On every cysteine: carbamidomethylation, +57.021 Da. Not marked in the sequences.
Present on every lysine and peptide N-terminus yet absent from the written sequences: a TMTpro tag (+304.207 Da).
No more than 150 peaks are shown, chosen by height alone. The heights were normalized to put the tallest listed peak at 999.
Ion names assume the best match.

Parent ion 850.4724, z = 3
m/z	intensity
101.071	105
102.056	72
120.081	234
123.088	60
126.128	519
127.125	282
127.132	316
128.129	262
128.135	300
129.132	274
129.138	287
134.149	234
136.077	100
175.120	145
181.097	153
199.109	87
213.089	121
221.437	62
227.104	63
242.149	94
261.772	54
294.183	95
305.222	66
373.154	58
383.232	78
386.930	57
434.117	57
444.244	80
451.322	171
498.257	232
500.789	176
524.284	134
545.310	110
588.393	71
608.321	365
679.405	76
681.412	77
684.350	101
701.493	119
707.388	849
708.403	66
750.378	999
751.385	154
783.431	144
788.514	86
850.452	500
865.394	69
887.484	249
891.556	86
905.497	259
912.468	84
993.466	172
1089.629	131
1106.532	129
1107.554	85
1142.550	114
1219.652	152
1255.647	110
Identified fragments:
mz,ion
175.12,y1 +R
524.28,y4 +SYV
750.38,y6 +PE
865.39,y7 +D
993.47,y8 +Q
1106.53,y9 +L
1219.65,y10 +L
608.32,b3 +SSE
707.39,b4 +V
905.50,b6 +PT
1089.63,b8 +LA
887.48,b6-H2O
181.10,int(PT-H2O)
199.11,int(PT)
213.09,int(DP)
227.10,int(PE)
242.15,int(LQ)
383.23,int(PTLA)
101.07,Q immonium
102.06,E immonium
136.08,Y immonium
126.13,reporter ion
127.13,reporter ion
127.13,reporter ion
128.13,reporter ion
128.14,reporter ion
129.13,reporter ion
129.14,reporter ion
134.15,reporter ion
751.39,y6+i
Sequences that fit:
1. SSEVPTLALQLLQDPESYVR | 0.90
Modified residues: only the fixed ones | Monoisotopic mass: 2548.3709 Da | Matched intensity: 69% | Bonds covered: 11 of 19 | Precursor neutral mass: 2548.395 Da | Order taken from the database: S1-E3, P5-T6, L7-A8, L9-Q10, P15-E16, S17-V19

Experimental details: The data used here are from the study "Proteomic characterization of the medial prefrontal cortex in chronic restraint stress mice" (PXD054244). Material from Mus musculus was analysed. Sample details: material: medial prefrontal cortex. Enzyme: trypsin. Instrument | Orbitrap Fusion Lumos.